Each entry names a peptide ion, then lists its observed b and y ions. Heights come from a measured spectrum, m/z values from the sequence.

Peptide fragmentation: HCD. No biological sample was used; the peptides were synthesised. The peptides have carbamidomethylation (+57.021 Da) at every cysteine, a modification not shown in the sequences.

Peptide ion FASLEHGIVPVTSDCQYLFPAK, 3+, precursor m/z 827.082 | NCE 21
147.113 7 y1
218.150 5 y2
219.113 2 b2
306.145 1 b3
315.203 100 y3
428.222 2 b8^2+
433.742 1 y7^2+
462.271 50 y4
477.756 6 b9^2+
513.758 6 y8^2+
526.282 22 b10^2+
548.271 1 b5
571.271 3 y9^2+
575.355 11 y5
575.816 8 b11^2+
614.787 6 y10^2+
626.340 11 b12^2+
665.311 15 y11^2+
669.856 2 b13^2+
685.330 1 b6
727.370 3 b14^2+
738.419 13 y6
742.352 2 b7
763.371 49 y13^2+
807.385 4 b15^2+
812.906 7 y14^2+
855.436 12 b8
866.477 7 y7
871.414 6 b16^2+
952.946 18 b17^2+
954.504 64 b9
1009.488 23 b18^2+
1026.508 10 y8
1083.022 23 b19^2+
1131.067 2 y20^2+
1131.549 3 b20^2+
1141.535 8 y9
1150.625 15 b11
1167.067 2 b21^2+
1228.567 11 y10
1251.673 5 b12
1329.614 13 y11
1338.705 1 b13
1428.683 2 y12
1453.732 2 b14
1525.736 3 y13

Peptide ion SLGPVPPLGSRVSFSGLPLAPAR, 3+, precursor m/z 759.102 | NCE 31
172.108 1 y3^2+
175.119 6 y1
201.123 5 b2
258.145 2 b3
312.695 15 y6^2+
343.209 3 y3
355.198 17 b4
369.237 2 y7^2+
414.246 4 y4
454.266 1 b5
527.330 3 y5
551.319 13 b6
624.383 27 y6
741.409 3 b15^2+
757.926 9 y15^2+
769.920 2 b16^2+
814.468 3 y16^2+
826.462 5 b17^2+
862.994 100 y17^2+
881.520 3 y9
911.520 6 y18^2+
961.055 65 y19^2+
1094.634 3 y22^2+

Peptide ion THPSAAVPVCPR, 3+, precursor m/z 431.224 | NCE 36
175.119 19 y1
239.114 65 b2
272.172 21 y2
314.665 17 y5^2+
336.167 3 b3
423.199 3 b4
432.202 46 y3
494.236 14 b5
531.271 49 y4
565.273 30 b6
628.324 100 y5
664.341 5 b7
727.392 1 y6

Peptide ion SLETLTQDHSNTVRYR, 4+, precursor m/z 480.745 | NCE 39
175.119 26 y1
201.123 32 b2
232.138 2 y5^3+
330.166 3 b3
338.182 6 y2
404.725 2 y6^2+
448.241 18 y7^2+
459.560 7 y11^3+
494.283 2 y3
516.770 100 y8^2+
574.284 34 y9^2+
613.786 3 b11^2+
638.313 27 y10^2+
664.310 2 b12^2+
688.837 49 y11^2+
745.379 15 y12^2+
795.903 4 y13^2+
860.424 2 y14^2+
895.474 4 y7

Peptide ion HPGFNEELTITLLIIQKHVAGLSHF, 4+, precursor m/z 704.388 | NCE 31
235.119 45 b2
292.140 17 b3
303.145 37 y2
390.177 21 y3
462.714 15 b8^2+
513.238 27 b9^2+
562.304 21 y10^2+
618.846 37 y11^2+
620.304 23 b11^2+
631.320 36 y6
675.388 65 y12^2+
682.294 20 b6
730.388 21 y7
731.930 88 y13^2+
788.472 35 y14^2+
809.125 16 b22^3+
811.337 64 b7
838.996 100 y15^2+
867.447 43 y8
895.538 44 y16^2+
924.421 52 b8
995.542 26 y9
1025.469 40 b9
1138.553 19 b10
1236.685 22 y11

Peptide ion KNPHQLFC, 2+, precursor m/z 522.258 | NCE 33
179.048 100 y1
243.145 7 b2
303.161 32 b5^2+
326.117 45 y2
340.198 1 b3
359.703 22 b6^2+
433.238 7 b7^2+
439.201 2 y3
477.257 10 b4
567.260 2 y4
605.315 8 b5
704.318 5 y5
718.399 9 b6
801.371 8 y6
865.468 5 b7
915.414 1 y7

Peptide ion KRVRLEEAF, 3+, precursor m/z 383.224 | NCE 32
166.086 47 y1
237.123 2 y2
270.690 4 b4^2+
285.203 2 b2
327.232 3 b5^2+
391.753 37 b6^2+
456.275 100 b7^2+
491.793 17 b8^2+
540.373 1 b4
782.500 1 b6
911.542 2 b7

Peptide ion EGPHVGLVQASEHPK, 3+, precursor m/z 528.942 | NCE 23
147.113 2 y1
187.071 1 b2
244.166 29 y2
289.140 1 b6^2+
299.153 8 y5^2+
334.672 24 y6^2+
345.682 8 b7^2+
381.224 39 y3
395.216 29 b8^2+
398.701 53 y7^2+
421.183 2 b4
448.235 19 y8^2+
459.246 69 b9^2+
494.764 23 b10^2+
504.777 1 y9^2+
510.267 13 y4
520.251 6 b5
533.288 6 y10^2+
538.280 4 b11^2+
577.273 2 b6
582.822 3 y11^2+
597.299 60 y5
602.801 1 b12^2+
651.352 2 y12^2+
668.336 100 y6
671.331 16 b13^2+
690.357 45 b7
699.878 3 y13^2+
719.857 1 b14^2+
728.389 1 y14^2+
789.425 43 b8
796.395 37 y7
895.463 1 y8
917.484 6 b9
988.521 1 b10
1204.596 1 b12

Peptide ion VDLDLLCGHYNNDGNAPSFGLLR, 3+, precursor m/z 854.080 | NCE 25
175.119 4 y1
215.103 13 b2
288.203 3 y2
328.187 5 b3
395.235 38 y7^2+
430.753 6 y8^2+
443.214 17 b4
458.309 7 y4
556.298 11 b5
605.377 5 y5
630.820 1 y12^2+
650.803 1 b11^2+
669.382 7 b6
692.409 8 y6
707.825 3 b12^2+
765.338 5 b13^2+
789.462 100 y7
793.849 2 b14^2+
829.412 3 b7
837.903 3 y15^2+
850.870 11 b15^2+
860.499 18 y8
866.414 11 y16^2+
886.389 32 b16^2+
946.429 24 y17^2+
1002.971 23 y18^2+
1023.493 1 b9
1031.563 9 y10
1059.513 14 y19^2+
1117.026 15 y20^2+
1173.568 12 y21^2+
1186.556 2 b10
1231.082 7 y22^2+
1260.633 2 y12
1300.599 3 b11
1374.676 2 y13
1414.642 2 b12
1529.669 2 b13
1586.690 2 b14
1700.733 1 b15
1771.770 4 b16

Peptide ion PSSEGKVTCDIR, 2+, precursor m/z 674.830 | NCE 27
175.119 9 y1
185.092 10 b2
288.203 100 y2
401.167 12 b4
582.788 22 y10^2+
586.283 15 b6
626.304 27 y11^2+
664.308 23 y5
685.352 10 b7
763.377 28 y6
891.472 6 y7
948.493 20 y8
1061.457 68 b10
1077.536 6 y9
1164.568 10 y10